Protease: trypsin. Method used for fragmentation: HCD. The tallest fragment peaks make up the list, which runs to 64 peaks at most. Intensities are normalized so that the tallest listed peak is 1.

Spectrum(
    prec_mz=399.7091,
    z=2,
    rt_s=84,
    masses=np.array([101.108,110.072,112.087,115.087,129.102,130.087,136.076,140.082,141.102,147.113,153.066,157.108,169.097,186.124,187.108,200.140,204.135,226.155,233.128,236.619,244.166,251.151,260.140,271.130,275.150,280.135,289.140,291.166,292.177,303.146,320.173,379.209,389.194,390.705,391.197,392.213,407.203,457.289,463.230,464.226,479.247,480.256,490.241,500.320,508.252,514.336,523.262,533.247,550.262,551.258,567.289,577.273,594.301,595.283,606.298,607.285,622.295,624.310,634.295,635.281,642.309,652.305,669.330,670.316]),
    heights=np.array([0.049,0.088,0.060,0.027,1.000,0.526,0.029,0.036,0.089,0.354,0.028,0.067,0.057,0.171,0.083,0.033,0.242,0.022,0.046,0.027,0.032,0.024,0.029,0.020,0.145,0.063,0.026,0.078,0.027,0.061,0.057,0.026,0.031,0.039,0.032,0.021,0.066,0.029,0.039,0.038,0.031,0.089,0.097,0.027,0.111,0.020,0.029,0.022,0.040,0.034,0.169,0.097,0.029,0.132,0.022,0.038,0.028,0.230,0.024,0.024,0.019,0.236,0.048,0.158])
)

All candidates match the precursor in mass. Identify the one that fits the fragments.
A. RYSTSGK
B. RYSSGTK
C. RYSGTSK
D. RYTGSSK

RYSTSGK, labeled A. Matches (b and y ions) = 11 for A, 8 for B, 8 for C and 5 for D.

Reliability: near certain, 99%
Peak labels: immonium K 101.108 | immonium R-NH3 112.087 | y1-H2O 129.102 | y1-NH3 130.087 | immonium Y 136.076 | y1 147.113 | y2-H2O 186.124 | y2-NH3 187.108 | y2 204.135 | b5-H2O 2+ 289.140 | y3 291.166 | a2 292.177 | b2-NH3 303.146 | b2 320.173 | a3 379.209 | b3-H2O 389.194 | precursor-H2O 2+ 390.705 | precursor-NH3 2+ 391.197 | y4 392.213 | b3 407.203 | y5 479.247 | a4 480.256 | b4-H2O 490.241 | b4 508.252 | a5 567.289 | b5-H2O 577.273 | b5 595.283 | a6 624.310 | b6-H2O 634.295 | b6-NH3 635.281 | y6 642.309 | b6 652.305